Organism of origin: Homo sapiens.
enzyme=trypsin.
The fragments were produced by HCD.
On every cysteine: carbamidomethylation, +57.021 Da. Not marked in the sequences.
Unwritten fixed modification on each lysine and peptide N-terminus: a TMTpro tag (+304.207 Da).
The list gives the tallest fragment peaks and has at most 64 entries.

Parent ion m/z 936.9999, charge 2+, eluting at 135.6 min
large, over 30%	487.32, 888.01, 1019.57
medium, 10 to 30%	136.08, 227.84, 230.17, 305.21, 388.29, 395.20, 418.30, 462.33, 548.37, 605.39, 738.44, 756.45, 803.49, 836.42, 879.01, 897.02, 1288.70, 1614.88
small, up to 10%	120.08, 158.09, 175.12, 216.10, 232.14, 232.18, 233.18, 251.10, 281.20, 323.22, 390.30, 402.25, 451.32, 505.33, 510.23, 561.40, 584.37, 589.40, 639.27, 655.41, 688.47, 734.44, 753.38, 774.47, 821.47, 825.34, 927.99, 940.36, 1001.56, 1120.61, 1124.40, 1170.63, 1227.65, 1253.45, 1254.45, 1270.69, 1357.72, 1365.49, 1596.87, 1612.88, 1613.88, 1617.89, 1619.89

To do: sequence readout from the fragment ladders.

The precursor ion (m/z 936.9999, charge 2+) has a neutral mass of 1871.985 Da.

y series, C-terminal residue first, counted from water plus a proton (19.018):
y1 451.32: +432.30 = K(+304.21)
y2 548.37: +97.05 = P
y3 605.39: +57.02 = G
y4 734.44: +129.05 = E
y5 821.47: +87.03 = S
y7 1019.57: +198.10 = a gap that could be P + T
y8 1120.61: +101.04 = T
y10 1288.70: +168.09 = a gap that could be A + P
What is left from the last y ion to MH+: 584.29 = a gap that this step does not resolve

b series, N-terminal residue first, counted from a proton (1.007):
b1 418.30: +417.29 = L/I with the terminal +304.21
b? 753.38: +335.08 = a gap that this step does not resolve

b 418.30 plus y 1288.70 differs from the neutral mass plus two protons by 167.00 = S(+79.97)

Putting the steps together: LS(+79.97)(168.09 Da)T(198.10 Da)SEGPK. This is not a full sequence. L stands for leucine or isoleucine, which have the same mass.

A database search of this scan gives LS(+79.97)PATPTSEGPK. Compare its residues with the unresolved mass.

168.09 Da is PA, whose residues add up to 168.090.
198.10 Da is PT, whose residues add up to 198.100.
Peptide mass: 1871.989 Da (calculated).

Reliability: 0.99
Marked peaks:
451.32  y(1)
548.37  y(2)
605.39  y(3)
734.44  y(4)
821.47  y(5)
1019.57  y(7)
1120.61  y(8)
1288.70  y(10)
418.30  b(1)
753.38  b(4)
1001.56  y(7)-H2O
1270.69  y(10)-H2O
1357.72  y(11)-H3PO4
487.32  b(2)-H3PO4
584.37  b(3)-H3PO4
655.41  b(4)-H3PO4
756.45  b(5)-H3PO4
836.42  b(5)-H2O
1170.63  b(9)-H3PO4
1227.65  b(10)-H3PO4
390.30  a(1)
888.01  p-H3PO4^2
927.99  p-H2O^2
305.21  tag ion